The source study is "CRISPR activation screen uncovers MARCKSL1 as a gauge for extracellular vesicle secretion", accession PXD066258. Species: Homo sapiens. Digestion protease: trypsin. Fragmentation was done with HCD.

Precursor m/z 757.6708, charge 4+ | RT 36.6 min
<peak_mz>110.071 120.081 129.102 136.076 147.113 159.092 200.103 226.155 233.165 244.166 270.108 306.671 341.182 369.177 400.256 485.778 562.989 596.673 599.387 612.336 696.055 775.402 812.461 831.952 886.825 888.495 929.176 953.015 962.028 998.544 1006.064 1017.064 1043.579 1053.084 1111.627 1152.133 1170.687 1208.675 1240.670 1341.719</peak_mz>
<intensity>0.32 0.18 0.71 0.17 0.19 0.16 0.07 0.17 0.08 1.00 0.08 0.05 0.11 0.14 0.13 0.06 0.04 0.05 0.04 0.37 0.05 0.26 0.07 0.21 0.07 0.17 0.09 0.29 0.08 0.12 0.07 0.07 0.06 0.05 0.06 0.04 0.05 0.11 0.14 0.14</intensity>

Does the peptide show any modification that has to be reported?
Yes. Present: deamidation on N23.

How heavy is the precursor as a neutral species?
The expression (m/z − 1.00728) × 4 evaluates to 3026.654 Da.

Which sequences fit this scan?
LVNRIESWLETHALLEKAQALPN(+0.98)GVPK
Match confidence: 98%
Other candidates: none

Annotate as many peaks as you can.
imm(H) 110.071, y(1)-H2O+ 129.102, y(1)+ 147.113, imm(W) 159.092, int(AQ) 200.103, y(2)-H2O+ 226.155, y(2)+ 244.166, int(PN(+0.98)G) 270.108, y(6)++ 306.671, int(PN(+0.98)GV) 369.177, y(4)+ 400.256, y(16)+++ 562.989, y(17)+++ 596.673, y(6)+ 612.336, b(7)+ 812.461, b(14)++ 831.952, b(15)++ 888.495, b(16)++ 953.015, b(8)+ 998.544, b(17)++ 1017.064, b(18)-H2O++ 1043.579, b(9)+ 1111.627, b(20)++ 1152.133, b(21)++ 1208.675, b(10)+ 1240.670, b(11)+ 1341.719

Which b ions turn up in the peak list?
b7, b8, b9, b10, b11, b14, b15, b16, b17, b20 and b21.